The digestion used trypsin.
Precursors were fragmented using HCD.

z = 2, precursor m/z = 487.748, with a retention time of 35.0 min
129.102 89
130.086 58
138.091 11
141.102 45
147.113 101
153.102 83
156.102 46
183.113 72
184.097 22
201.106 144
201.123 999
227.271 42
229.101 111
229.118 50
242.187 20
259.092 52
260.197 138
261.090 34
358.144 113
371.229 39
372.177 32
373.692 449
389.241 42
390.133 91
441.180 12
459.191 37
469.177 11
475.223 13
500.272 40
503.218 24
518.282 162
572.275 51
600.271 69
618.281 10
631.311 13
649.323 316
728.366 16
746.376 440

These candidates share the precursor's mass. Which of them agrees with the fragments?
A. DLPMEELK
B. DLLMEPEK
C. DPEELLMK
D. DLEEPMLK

A, sequence DLPMEELK. Totals of matched b and y ions: 8 for A, 4 for B, 1 for C and 5 for D.

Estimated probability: 99%
Labelled peaks:
147.113 y1
260.197 y2
389.241 y3
518.282 y4
649.323 y5
746.376 y6
373.692 y6²⁺
229.118 b2
129.102 y1-H2O
130.086 y1-NH3
242.187 y2-H2O
371.229 y3-H2O
500.272 y4-H2O
631.311 y5-H2O
728.366 y6-H2O
201.123 a2
201.106 internal-PM-CO
229.101 internal-PM
259.092 internal-EE
261.090 internal-ME
358.144 internal-PME
372.177 internal-EEL
390.133 internal-MEE
503.218 internal-MEEL
600.271 internal-PMEEL